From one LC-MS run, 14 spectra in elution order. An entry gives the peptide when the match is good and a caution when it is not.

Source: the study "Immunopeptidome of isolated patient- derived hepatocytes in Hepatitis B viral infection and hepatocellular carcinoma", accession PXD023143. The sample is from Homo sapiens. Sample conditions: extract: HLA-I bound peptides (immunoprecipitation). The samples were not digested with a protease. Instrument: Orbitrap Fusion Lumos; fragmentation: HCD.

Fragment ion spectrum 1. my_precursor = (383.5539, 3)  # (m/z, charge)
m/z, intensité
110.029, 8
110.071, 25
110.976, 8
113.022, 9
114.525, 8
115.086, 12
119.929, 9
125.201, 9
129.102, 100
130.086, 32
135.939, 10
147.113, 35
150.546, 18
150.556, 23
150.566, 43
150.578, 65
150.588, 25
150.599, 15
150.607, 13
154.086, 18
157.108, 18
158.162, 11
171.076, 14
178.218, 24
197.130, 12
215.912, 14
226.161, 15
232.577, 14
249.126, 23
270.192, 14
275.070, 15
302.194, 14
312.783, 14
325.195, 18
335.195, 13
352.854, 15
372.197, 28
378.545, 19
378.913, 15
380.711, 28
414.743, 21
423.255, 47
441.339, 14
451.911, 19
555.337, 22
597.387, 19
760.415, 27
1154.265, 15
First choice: none found

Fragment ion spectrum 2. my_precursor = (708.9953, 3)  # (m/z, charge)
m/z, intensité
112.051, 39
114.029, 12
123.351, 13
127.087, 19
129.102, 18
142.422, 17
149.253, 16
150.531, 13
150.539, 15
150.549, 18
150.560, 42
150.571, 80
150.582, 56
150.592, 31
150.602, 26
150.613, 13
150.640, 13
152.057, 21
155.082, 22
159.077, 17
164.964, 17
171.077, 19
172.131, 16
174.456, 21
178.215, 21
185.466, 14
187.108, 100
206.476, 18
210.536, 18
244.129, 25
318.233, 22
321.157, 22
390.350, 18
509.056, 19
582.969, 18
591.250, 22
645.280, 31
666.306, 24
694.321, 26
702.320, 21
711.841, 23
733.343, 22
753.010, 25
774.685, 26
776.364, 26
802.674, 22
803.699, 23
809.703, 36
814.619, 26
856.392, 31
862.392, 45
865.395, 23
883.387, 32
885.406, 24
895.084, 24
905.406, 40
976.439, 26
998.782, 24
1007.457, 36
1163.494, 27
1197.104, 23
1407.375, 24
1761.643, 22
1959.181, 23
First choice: no reliable match

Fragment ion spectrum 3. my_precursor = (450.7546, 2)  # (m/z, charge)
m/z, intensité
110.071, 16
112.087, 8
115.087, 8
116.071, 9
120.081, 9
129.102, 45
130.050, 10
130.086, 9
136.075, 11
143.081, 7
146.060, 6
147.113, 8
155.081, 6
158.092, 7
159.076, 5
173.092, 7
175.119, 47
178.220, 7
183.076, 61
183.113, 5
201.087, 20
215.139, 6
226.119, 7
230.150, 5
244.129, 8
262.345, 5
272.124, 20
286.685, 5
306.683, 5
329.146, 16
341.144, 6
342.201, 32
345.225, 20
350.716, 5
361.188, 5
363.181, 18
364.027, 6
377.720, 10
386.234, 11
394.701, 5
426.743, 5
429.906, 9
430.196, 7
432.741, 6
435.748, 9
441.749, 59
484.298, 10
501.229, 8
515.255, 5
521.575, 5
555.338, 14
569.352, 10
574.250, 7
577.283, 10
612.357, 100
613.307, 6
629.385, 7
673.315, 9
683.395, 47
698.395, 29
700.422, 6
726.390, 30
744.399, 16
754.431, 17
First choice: (ac)-SAAGARGLR
Confidence: very high, 98%
Matched intensity: 68%; Bonds covered: 7 of 8
Peak identities: 612.36 (y6-NH3) | 183.08 (b2-H2O) | 441.75 (p-H2O++) | 175.12 (y1) | 683.40 (y7-NH3) | 342.20 (y7-NH3++) | 726.39 (b8) | 698.40 (a8) | 272.12 (b3) | 201.09 (b2) | 345.23 (y3) | 754.43 (y8-NH3) | 329.15 (b4) | 555.34 (y5-NH3) | 386.23 (y8++) | 130.05 (b1) | 377.72 (y8-NH3++) | 484.30 (y4-NH3) | 244.13 (a3) | 115.09 (int(AA-CO)) | 112.09 (imm R-NH3) | 629.39 (y6) | 143.08 (int(AA)) | 158.09 (y1-NH3) | 173.09 (a2) | 613.31 (b7) | 700.42 (y7) | 286.69 (y5++) | 306.68 (y6-NH3++) | 350.72 (y7++)

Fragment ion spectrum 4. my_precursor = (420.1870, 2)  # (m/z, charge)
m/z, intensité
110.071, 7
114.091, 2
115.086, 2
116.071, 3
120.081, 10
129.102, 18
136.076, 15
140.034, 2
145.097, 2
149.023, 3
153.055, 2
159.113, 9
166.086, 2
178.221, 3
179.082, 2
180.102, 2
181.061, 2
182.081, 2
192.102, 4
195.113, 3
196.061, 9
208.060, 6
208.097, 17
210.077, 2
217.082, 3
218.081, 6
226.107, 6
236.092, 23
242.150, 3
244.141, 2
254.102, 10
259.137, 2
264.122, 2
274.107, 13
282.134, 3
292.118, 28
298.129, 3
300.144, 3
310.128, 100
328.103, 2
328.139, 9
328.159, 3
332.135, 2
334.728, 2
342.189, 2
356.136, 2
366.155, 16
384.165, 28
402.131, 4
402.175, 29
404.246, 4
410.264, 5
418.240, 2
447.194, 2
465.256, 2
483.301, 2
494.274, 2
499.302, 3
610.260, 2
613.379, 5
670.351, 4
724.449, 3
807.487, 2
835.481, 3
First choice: none found

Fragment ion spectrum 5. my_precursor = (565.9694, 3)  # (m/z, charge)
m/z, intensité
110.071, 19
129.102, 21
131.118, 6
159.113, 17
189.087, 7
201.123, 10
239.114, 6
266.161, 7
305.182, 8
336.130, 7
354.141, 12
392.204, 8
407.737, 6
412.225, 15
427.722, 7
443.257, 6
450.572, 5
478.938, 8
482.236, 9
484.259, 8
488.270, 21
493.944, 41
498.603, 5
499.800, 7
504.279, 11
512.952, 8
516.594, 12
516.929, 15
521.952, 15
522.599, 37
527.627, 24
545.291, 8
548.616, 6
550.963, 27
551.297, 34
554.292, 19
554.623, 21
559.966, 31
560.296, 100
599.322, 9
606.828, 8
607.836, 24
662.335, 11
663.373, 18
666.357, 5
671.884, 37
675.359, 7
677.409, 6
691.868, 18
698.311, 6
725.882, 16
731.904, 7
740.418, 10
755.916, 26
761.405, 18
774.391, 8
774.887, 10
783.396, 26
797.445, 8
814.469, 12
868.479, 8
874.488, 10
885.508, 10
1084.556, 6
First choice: DTHKSEIAHRFKDL-(amid)
Confidence: very high, 99%
Matched intensity: 54%; Bonds covered: 10 of 13
Peak identities: 560.30 (p-NH3+++) | 493.94 (y12+++) | 671.88 (y11++) | 559.97 (p-H2O+++) | 783.40 (b13++) | 607.84 (y10++) | 527.63 (y13+++) | 110.07 (imm H) | 663.37 (y11-NH3++) | 725.88 (b12++) | 354.14 (b3) | 814.47 (y6) | 504.28 (y4-NH3) | 774.89 (b13-NH3++) | 885.51 (y7) | 740.42 (y12++) | 599.32 (y10-NH3++) | 482.24 (b4) | 797.45 (y6-NH3) | 774.39 (b13-H2O++) | 868.48 (y7-NH3) | 731.90 (y12-NH3++) | 336.13 (b3-H2O) | 499.80 (y8++) | 266.16 (int(HK)) | 189.09 (a2) | 407.74 (y6++) | 239.11 (int(TH)) | 443.26 (y7++) | 677.41 (y5) | 698.31 (b6) | 131.12 (y1)

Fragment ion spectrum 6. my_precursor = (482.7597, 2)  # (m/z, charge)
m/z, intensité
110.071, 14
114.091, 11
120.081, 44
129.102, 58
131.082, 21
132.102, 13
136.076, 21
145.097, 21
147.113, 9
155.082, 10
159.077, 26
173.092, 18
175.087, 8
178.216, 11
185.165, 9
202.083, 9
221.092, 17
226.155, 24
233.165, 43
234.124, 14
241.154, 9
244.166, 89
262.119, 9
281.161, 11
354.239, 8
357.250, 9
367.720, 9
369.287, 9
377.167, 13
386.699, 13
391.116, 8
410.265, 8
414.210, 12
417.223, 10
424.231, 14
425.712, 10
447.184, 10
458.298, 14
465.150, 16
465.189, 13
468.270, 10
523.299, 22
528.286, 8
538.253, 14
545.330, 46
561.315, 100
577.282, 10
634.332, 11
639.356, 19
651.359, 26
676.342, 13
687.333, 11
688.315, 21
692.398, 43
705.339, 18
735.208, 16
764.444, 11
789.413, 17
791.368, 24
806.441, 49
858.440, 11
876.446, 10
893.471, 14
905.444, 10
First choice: ASNFSTLPK
Confidence: very high, 99%
Matched intensity: 38%; Bonds covered: 8 of 8
Peak identities: 244.17 (y2) | 129.10 (y1-H2O) | 806.44 (y7) | 545.33 (y5) | 120.08 (imm F) | 692.40 (y6) | 159.08 (b2) | 226.16 (y2-H2O) | 131.08 (a2) | 789.41 (y7-NH3) | 458.30 (y4) | 893.47 (y8) | 876.45 (y8-NH3) | 357.25 (y3) | 147.11 (y1)

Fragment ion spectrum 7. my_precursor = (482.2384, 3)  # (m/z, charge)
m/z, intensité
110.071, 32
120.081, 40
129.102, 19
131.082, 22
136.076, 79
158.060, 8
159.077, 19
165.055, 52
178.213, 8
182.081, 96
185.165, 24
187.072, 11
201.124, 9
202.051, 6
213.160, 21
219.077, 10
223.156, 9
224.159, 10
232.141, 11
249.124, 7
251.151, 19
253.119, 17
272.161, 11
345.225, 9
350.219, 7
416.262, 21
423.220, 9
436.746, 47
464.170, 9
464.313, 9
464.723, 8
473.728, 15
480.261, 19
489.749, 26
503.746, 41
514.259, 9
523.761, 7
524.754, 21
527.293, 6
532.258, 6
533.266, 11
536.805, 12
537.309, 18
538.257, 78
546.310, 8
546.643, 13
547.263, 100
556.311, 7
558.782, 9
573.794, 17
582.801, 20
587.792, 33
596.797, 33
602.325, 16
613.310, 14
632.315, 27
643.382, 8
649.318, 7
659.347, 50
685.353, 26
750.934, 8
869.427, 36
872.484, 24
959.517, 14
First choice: FPRPDQQHSVAY
Confidence: very high, 98%
Matched intensity: 45%; Bonds covered: 7 of 11
Peak identities: 547.26 (b9++) | 182.08 (y1) | 136.08 (imm Y) | 538.26 (b9-H2O++) | 503.75 (b8++) | 120.08 (imm F) | 869.43 (b7) | 587.79 (b10-H2O++) | 596.80 (b10++) | 110.07 (imm H) | 632.32 (b11++) | 253.12 (y2) | 613.31 (b5) | 649.32 (y11++)

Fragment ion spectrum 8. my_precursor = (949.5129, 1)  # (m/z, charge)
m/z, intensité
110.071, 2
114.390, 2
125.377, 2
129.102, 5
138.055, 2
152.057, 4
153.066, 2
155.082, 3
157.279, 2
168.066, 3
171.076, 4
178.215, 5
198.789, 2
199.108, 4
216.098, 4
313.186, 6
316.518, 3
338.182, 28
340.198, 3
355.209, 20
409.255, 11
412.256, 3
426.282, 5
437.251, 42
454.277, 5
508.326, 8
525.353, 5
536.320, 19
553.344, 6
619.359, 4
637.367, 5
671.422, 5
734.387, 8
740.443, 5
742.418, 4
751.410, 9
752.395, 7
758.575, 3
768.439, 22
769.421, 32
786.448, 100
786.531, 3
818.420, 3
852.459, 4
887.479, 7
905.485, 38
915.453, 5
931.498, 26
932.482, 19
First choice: PTRVVTNY
Confidence: high, 95%
Matched intensity: 39%; Bonds covered: 6 of 7
Peak identities: 437.25 (b4-NH3) | 931.50 (p-H2O) | 768.44 (b7) | 355.21 (b3) | 536.32 (b5-NH3) | 932.48 (p-NH3) | 751.41 (y6) | 734.39 (y6-NH3) | 553.34 (b5) | 740.44 (a7) | 525.35 (a5) | 637.37 (b6-NH3) | 454.28 (b4) | 426.28 (a4) | 199.11 (b2) | 852.46 (y7)

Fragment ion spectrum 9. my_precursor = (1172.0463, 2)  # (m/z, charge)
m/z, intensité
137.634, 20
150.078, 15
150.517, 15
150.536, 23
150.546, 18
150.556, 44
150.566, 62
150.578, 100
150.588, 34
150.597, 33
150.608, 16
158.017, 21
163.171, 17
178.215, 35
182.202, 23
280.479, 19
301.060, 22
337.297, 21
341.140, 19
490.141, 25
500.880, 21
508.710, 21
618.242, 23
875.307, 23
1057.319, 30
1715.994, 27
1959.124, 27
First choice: unidentified

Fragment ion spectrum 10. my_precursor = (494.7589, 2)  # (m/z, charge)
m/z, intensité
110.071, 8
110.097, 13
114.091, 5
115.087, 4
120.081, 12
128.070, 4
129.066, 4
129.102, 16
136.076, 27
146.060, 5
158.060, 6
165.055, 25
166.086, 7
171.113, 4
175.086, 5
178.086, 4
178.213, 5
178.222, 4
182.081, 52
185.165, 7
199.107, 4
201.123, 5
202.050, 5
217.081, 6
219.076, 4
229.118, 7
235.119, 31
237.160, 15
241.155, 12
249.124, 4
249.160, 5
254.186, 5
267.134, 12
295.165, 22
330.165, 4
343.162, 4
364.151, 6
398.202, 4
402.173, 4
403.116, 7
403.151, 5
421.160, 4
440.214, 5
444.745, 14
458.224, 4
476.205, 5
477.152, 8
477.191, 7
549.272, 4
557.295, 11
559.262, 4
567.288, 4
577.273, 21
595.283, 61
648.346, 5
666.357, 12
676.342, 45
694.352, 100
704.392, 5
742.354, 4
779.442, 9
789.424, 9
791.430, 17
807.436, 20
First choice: ITDQVHLY
Confidence: moderate, 75%
Alternatives: ESLNHLLY (very low, 10%)
Another sequence also explains some of the peaks.
Peak identities, assuming the first: 694.35 (b6) | 182.08 (y1) | 676.34 (b6-H2O) | 136.08 (imm Y) | 295.17 (y2) | 807.44 (b7) | 666.36 (a6) | 557.30 (b5) | 789.42 (b7-H2O) | 779.44 (a7) | 110.07 (imm H) | 217.08 (int(TD)) | 440.21 (b4-H2O) | 330.17 (b3) | 458.22 (b4) | 343.16 (int(DQV))

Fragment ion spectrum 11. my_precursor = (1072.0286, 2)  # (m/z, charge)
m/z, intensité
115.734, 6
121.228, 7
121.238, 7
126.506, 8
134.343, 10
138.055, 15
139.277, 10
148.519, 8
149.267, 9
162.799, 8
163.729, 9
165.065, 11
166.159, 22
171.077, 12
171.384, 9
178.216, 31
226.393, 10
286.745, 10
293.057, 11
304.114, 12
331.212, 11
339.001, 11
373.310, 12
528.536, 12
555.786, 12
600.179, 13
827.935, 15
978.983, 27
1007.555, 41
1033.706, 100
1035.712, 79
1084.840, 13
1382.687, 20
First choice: none found

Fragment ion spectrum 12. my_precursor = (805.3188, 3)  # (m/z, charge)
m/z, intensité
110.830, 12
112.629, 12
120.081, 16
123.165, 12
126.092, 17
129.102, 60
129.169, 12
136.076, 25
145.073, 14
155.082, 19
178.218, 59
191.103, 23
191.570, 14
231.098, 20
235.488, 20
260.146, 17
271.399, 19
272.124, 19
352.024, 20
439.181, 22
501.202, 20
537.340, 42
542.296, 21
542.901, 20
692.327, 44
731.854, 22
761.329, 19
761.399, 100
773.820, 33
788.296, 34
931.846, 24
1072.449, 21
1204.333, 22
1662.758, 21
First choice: none found

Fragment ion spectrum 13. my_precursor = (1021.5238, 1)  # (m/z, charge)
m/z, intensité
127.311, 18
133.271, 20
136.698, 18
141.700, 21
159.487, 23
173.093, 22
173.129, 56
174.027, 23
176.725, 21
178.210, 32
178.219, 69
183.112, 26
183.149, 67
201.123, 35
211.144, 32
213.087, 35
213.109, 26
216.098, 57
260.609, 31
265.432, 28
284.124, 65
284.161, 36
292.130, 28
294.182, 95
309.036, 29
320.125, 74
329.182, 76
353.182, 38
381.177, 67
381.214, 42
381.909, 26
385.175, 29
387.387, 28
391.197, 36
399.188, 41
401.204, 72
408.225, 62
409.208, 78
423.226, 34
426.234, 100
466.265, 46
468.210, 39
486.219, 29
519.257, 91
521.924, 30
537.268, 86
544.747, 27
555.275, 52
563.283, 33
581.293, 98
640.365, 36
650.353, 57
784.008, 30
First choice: SPVDSLEFK
Confidence: high, 95%
Matched intensity: 18%; Bonds covered: 5 of 8
Peak identities: 581.29 (b6-H2O) | 294.18 (y2) | 381.18 (b4-H2O) | 399.19 (b4) | 468.21 (b5-H2O) | 284.16 (b3) | 423.23 (y3) | 486.22 (b5)

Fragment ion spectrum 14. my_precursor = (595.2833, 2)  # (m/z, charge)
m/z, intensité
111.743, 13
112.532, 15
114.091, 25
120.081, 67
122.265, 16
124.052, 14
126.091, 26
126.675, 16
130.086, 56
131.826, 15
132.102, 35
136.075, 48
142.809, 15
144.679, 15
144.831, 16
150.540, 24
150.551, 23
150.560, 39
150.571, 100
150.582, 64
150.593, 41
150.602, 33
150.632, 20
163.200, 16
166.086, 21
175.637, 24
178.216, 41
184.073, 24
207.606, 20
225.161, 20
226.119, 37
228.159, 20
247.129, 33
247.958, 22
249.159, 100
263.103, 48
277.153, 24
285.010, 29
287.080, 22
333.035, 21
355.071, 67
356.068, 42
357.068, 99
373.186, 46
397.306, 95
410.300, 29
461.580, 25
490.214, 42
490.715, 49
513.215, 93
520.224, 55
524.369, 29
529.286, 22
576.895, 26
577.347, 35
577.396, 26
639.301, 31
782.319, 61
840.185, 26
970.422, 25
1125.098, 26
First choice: no peptide assigned